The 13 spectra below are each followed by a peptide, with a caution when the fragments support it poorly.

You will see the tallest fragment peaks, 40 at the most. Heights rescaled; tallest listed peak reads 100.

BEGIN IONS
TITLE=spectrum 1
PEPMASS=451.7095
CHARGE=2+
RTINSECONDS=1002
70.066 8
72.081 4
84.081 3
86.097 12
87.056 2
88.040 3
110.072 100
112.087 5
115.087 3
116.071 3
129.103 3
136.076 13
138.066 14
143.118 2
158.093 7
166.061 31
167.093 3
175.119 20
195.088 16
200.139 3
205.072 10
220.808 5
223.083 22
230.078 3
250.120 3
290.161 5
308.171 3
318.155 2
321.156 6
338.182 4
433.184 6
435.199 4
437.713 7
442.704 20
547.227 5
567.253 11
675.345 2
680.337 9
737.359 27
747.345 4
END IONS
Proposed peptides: {"[Formyl]-HGLDNYR": 0.90}
Theoretical neutral mass: 901.4042 Da
Mass error: +0.2 ppm
Species: Gallus gallus
Annotated peaks: 86.097 is imm. L/I, 87.056 is imm. N, 88.040 is imm. D, 110.072 is imm. H, 112.087 is imm. R-NH3, 136.076 is imm. Y, 138.066 is a1, 158.093 is y1-NH3, 166.061 is b1, 175.119 is y1, 195.088 is a2, 205.072 is b2-H2O, 223.083 is b2, 230.078 is internal DN, 308.171 is a3, 318.155 is b3-H2O, 321.156 is y2-NH3, 338.182 is y2, 433.184 is b4-H2O, 435.199 is y3-NH3, 442.704 is parent-H2O^2, 547.227 is b5-H2O, 567.253 is y4, 680.337 is y5, 737.359 is y6

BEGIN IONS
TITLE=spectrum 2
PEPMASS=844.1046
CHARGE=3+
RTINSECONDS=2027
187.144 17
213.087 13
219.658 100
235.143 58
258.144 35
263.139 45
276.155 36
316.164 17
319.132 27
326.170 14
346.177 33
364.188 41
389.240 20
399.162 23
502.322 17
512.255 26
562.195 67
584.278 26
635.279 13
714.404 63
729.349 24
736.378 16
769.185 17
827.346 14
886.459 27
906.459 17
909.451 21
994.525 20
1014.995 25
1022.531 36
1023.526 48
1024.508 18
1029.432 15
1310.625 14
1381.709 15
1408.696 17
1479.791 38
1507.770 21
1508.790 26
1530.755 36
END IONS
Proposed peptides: unassigned

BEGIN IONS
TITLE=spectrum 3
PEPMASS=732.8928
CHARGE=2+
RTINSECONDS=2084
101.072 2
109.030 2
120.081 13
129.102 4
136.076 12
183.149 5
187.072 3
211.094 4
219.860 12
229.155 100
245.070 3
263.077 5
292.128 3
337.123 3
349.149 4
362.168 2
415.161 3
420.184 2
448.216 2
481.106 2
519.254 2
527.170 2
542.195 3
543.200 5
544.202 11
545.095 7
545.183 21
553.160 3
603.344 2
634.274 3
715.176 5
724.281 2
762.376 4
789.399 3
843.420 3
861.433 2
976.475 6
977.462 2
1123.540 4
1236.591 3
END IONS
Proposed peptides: {"VGYQADKVDFIPI": 0.99}
Theoretical neutral mass: 1463.7660 Da
Mass error: +3.4 ppm
Species: Plasmodium falciparum
Annotated peaks: 101.072 is imm. Q, 120.081 is imm. F, 129.102 is a2, 136.076 is imm. Y, 187.072 is internal AD, 229.155 is y2, 292.128 is internal YQ, 349.149 is internal GYQ, 362.168 is internal VDF, 420.184 is internal GYQA, 448.216 is b4, 519.254 is b5, 634.274 is b6, 762.376 is b7, 843.420 is b8-H2O, 861.433 is b8, 976.475 is b9, 1123.540 is b10

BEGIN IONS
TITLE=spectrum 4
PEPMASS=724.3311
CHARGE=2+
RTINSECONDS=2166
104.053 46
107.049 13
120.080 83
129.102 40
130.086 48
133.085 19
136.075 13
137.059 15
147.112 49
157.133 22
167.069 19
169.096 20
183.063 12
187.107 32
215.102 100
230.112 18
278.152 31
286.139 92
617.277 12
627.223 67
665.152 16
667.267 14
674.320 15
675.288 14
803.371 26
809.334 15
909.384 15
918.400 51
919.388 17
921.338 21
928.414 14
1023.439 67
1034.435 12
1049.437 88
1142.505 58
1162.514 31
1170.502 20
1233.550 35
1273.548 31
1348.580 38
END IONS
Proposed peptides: {"VDALMDEINFMK and a sodium ion in place of a proton (+21.982 Da), position not fixed by the fragments": 0.90}
Species: Homo sapiens
Annotated peaks: 104.053 is imm. M, 120.080 is imm. F, 129.102 is y1-H2O, 130.086 is y1-NH3, 147.112 is y1, 187.107 is a2, 215.102 is b2, 278.152 is y2, 286.139 is b3, 617.277 is y10^2, 667.267 is b6, 909.384 is b8, 918.400 is y7, 1023.439 is b9, 1049.437 is y8, 1142.505 is a10, 1162.514 is y9, 1170.502 is b10, 1233.550 is y10, 1348.580 is y11

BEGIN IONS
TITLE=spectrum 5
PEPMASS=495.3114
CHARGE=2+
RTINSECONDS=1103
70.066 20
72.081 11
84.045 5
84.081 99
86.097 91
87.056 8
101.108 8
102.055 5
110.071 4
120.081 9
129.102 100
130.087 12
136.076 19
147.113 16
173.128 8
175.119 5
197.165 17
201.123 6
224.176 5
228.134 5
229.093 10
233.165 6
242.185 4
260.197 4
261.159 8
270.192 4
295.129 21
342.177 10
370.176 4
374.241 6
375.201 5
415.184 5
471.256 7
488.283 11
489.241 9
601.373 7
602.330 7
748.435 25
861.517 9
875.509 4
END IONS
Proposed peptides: {"KIFINNIK": 0.90}
Theoretical neutral mass: 988.6070 Da
Mass error: +1.3 ppm
Annotated peaks: 84.081 is imm. K-NH3, 86.097 is imm. L/I, 87.056 is imm. N, 101.108 is a1, 120.081 is imm. F, 129.102 is y1-H2O, 130.087 is y1-NH3, 147.113 is y1, 224.176 is b2-H2O, 242.185 is b2, 260.197 is y2, 342.177 is internal INN, 374.241 is y3, 375.201 is internal FIN, 471.256 is y4-NH3, 488.283 is y4, 601.373 is y5, 748.435 is y6, 861.517 is y7

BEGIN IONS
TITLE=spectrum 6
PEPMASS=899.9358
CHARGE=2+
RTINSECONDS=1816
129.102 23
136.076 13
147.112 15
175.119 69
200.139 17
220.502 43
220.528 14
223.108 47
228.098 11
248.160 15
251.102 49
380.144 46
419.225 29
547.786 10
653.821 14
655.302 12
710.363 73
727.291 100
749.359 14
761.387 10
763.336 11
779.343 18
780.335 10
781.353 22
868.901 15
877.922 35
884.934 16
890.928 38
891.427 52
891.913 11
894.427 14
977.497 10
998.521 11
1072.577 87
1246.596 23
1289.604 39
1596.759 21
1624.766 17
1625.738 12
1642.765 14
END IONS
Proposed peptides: unknown

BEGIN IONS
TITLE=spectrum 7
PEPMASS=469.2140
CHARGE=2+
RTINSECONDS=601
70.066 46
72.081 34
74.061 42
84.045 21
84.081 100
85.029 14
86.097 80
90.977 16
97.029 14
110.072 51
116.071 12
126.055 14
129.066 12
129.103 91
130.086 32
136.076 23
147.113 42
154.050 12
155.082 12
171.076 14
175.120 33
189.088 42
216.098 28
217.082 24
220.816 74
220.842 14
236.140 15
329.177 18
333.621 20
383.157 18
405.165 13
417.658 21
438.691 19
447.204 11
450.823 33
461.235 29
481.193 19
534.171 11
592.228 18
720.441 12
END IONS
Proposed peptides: {"TNLQC[Carbamidomethyl]C[Propionamide]K": 0.90}
Theoretical neutral mass: 936.4157 Da
Mass error: -2.4 ppm
Species: Plasmodium falciparum
Annotated peaks: 74.061 is a1, 84.045 is imm. Q-NH3, 84.081 is imm. K-NH3, 86.097 is imm. L/I, 129.103 is y1-H2O, 130.086 is y1-NH3, 147.113 is y1, 216.098 is b2, 329.177 is b3, 481.193 is y3, 592.228 is y4-NH3

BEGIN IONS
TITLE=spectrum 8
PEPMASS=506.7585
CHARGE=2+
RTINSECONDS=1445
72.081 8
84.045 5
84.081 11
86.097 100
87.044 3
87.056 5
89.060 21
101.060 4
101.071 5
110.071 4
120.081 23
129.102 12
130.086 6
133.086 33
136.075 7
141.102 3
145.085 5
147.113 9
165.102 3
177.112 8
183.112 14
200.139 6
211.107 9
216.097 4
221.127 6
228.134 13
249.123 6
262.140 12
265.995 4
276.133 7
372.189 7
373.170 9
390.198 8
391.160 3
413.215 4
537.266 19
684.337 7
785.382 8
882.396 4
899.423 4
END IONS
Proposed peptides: {"LNTFFQN[Deamidated]K": 0.98}
Theoretical neutral mass: 1011.5025 Da
Mass error: -0.1 ppm
Annotated peaks: 84.045 is imm. Q-NH3, 84.081 is imm. K-NH3, 86.097 is imm. L/I, 87.056 is imm. N, 101.071 is imm. Q, 120.081 is imm. F, 129.102 is y1-H2O, 130.086 is y1-NH3, 147.113 is y1, 200.139 is a2, 211.107 is b2-NH3, 216.097 is internal NT, 221.127 is internal TF-CO, 228.134 is b2, 249.123 is internal TF, 262.140 is y2, 276.133 is internal FQ, 372.189 is y3-H2O, 373.170 is y3-NH3, 390.198 is y3, 391.160 is internal FQN[Deamidated], 537.266 is y4, 684.337 is y5, 785.382 is y6, 882.396 is y7-NH3, 899.423 is y7

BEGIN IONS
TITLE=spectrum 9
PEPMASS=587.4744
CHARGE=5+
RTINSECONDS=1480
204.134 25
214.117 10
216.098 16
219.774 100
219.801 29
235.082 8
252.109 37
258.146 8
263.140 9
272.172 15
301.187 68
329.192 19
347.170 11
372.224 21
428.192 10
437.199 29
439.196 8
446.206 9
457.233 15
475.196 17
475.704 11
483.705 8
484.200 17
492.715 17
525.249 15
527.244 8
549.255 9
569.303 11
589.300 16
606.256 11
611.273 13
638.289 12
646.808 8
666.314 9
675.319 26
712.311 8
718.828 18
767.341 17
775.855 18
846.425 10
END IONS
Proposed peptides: {"NHKEEMSQLTGQNSGDVNVEINVAPGK, carrying a potassium ion in place of a proton (+37.956 Da) at an undetermined site": 0.40}
Annotated peaks: 204.134 is y2, 214.117 is internal VN, 216.098 is internal SQ, 235.082 is b2-NH3, 252.109 is b2, 258.146 is internal KE, 301.187 is y3, 372.224 is y4, 483.705 is b8-H2O^2, 484.200 is b8-NH3^2, 492.715 is b8^2, 549.255 is b9^2, 589.300 is y11^2, 638.289 is b5, 646.808 is y12^2, 666.314 is y13-H2O^2, 675.319 is y13^2, 767.341 is y15-NH3^2, 775.855 is y15^2

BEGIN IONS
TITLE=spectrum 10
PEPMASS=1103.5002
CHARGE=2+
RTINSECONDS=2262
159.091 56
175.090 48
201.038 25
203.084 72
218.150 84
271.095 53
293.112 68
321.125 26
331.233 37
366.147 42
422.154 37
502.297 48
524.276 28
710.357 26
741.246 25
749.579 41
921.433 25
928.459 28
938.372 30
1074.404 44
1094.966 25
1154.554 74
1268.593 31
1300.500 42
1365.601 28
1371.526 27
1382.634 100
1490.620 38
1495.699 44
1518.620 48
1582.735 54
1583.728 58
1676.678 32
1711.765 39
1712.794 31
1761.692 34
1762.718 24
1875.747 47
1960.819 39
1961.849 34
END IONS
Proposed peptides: {"AMYEESINNPEAFWGNLAK with a sodium ion in place of a proton (+21.982 Da); the site is not settled": 0.90}
Species: Plasmodium falciparum
Annotated peaks: 159.091 is imm. W, 175.090 is a2, 203.084 is b2, 218.150 is y2, 293.112 is internal YE, 331.233 is y3, 366.147 is b3, 422.154 is internal YEE, 502.297 is y5, 938.372 is b8, 1094.966 is parent-NH3^2, 1154.554 is y10, 1268.593 is y11, 1300.500 is b11, 1365.601 is y12-NH3, 1371.526 is b12, 1382.634 is y12, 1490.620 is a13, 1495.699 is y13, 1518.620 is b13, 1582.735 is y14, 1583.728 is y14 isotope, 1711.765 is y15, 1761.692 is b15, 1875.747 is b16

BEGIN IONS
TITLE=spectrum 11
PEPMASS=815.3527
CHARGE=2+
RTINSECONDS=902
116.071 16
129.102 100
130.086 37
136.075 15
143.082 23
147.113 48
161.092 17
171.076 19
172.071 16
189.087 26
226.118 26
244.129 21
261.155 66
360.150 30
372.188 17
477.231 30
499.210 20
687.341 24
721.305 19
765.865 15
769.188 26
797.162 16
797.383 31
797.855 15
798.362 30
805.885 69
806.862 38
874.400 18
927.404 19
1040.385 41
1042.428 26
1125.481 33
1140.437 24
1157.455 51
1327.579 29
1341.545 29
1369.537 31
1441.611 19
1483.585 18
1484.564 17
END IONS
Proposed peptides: {"STNGIDDNSNISENK with a sodium ion in place of a proton (+21.982 Da) (unlocalised)": 0.90}
Species: Plasmodium falciparum
Annotated peaks: 129.102 is y1-H2O, 130.086 is y1-NH3, 147.113 is y1, 161.092 is a2, 171.076 is b2-H2O, 172.071 is internal NG, 189.087 is b2, 244.129 is y2-NH3, 261.155 is y2, 360.150 is b4, 372.188 is y3-H2O, 477.231 is y4, 687.341 is y6-NH3, 721.305 is y13^2, 1040.385 is b10, 1042.428 is y9, 1140.437 is y10-NH3, 1157.455 is y10, 1327.579 is y12, 1341.545 is a13, 1369.537 is b13, 1441.611 is y13, 1483.585 is b14

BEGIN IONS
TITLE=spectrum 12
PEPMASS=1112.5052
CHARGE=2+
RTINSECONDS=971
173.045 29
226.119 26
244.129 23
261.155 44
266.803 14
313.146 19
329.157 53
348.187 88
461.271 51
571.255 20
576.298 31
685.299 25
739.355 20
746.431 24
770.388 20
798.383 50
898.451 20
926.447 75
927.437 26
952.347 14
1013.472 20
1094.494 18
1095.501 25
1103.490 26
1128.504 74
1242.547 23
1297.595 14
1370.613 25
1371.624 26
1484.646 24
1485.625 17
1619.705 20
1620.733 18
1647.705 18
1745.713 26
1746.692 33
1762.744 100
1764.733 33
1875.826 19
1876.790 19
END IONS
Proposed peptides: {"RGDNQNLQSDNQNYDISNK picked at isotope +1": 0.99}
Theoretical neutral mass: 2221.9948 Da
Species: Plasmodium falciparum
Annotated peaks: 244.129 is y2-NH3, 261.155 is y2, 329.157 is b3, 348.187 is y3, 461.271 is y4, 571.255 is b5, 576.298 is y5, 685.299 is b6, 739.355 is y6, 770.388 is a7, 798.383 is b7, 898.451 is a8, 926.447 is b8, 1013.472 is b9, 1095.501 is y9, 1103.490 is parent-NH3^2, 1128.504 is b10, 1242.547 is b11, 1370.613 is b12, 1371.624 is b12 isotope, 1484.646 is b13, 1619.705 is a14, 1647.705 is b14, 1745.713 is b15-NH3, 1762.744 is b15, 1875.826 is b16

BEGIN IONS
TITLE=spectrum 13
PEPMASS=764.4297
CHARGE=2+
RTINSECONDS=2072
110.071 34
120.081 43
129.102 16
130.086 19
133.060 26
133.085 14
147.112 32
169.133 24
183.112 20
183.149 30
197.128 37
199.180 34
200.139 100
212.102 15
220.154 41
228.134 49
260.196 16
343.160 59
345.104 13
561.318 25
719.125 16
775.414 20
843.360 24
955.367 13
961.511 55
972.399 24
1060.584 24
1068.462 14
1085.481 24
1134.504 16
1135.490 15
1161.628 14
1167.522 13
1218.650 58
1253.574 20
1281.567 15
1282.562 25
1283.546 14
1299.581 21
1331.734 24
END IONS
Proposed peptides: {"VPIGTVSVVDLVC[Propionamide]R": 0.70}
Annotated peaks: 169.133 is a2, 197.128 is b2, 561.318 is y4, 775.414 is y6, 961.511 is y8, 1060.584 is y9, 1161.628 is y10, 1218.650 is y11, 1331.734 is y12

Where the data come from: Organism: Plasmodium falciparum 3D7. The sample: treatment: Myc-Trap immunoprecipitation; extract: anti-Myc immunoprecipitate eluate. Digestion protease: trypsin. Acquisition details: instrument Q Exactive HF, fragmentation HCD.